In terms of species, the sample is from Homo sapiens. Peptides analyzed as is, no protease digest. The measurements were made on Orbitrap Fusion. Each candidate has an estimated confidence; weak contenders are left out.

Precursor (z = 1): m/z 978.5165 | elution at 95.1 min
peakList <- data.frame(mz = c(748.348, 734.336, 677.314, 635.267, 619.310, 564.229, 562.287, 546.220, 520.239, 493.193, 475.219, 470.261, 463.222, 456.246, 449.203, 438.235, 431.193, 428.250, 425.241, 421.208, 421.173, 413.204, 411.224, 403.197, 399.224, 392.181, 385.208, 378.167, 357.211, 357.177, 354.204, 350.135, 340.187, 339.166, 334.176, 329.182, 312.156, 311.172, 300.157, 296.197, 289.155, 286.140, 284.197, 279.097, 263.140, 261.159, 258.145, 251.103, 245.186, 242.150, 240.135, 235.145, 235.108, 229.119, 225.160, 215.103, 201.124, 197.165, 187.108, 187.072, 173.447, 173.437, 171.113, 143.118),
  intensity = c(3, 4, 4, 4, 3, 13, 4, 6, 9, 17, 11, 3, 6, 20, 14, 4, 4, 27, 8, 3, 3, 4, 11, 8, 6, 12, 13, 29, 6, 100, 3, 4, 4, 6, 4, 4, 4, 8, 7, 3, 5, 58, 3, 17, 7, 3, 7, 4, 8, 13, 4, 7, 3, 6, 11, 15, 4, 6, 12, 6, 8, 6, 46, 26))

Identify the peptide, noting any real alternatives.
AVADVYDLL [98%]

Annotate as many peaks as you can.
y2: 245.186
b2: 171.113
b3: 242.150
b4: 357.177
b5: 456.246
b6: 619.310
b7: 734.336
b4-H2O: 339.166
b5-H2O: 438.235
a2: 143.118
a4: 329.182
a5: 428.250
internal VAD: 286.140
internal DVY: 378.167
internal VADV: 385.208
internal YDL: 392.181
internal ADVY: 449.203
internal DVYD: 493.193